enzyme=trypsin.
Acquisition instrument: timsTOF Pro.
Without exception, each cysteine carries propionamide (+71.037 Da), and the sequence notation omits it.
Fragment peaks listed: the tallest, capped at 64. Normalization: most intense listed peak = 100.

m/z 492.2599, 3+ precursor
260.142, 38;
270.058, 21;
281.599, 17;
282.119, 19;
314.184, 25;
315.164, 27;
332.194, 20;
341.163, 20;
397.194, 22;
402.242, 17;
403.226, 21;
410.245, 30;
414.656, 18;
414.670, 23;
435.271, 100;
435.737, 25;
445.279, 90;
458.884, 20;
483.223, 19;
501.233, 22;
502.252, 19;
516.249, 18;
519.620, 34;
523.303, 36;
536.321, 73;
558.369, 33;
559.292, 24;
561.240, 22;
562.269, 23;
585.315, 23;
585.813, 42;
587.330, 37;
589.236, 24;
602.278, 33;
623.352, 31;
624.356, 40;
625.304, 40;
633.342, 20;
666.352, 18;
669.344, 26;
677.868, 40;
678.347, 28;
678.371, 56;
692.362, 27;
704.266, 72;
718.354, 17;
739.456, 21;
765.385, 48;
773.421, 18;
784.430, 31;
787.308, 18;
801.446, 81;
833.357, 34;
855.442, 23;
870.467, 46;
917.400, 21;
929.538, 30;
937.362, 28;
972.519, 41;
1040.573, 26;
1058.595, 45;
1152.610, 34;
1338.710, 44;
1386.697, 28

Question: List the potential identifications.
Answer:
1. CLEEKNEILQGK (prob. 99%)

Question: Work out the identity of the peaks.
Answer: 260.142 is a2, 314.184 is y3-H2O, 315.164 is y3-NH3, 332.194 is y3, 445.279 is y4, 501.233 is internal-EEKN, 558.369 is y5, 585.315 is y10-H2O 2+, 585.813 is y10-NH3 2+, 784.430 is y7-NH3, 801.446 is y7, 917.400 is b7, 929.538 is y8, 1040.573 is y9-H2O, 1058.595 is y9

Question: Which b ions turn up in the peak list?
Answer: b7.

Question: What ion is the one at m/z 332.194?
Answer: m/z 332.194 corresponds to y3, i.e. the last 3 residues (QGK), charge 1+.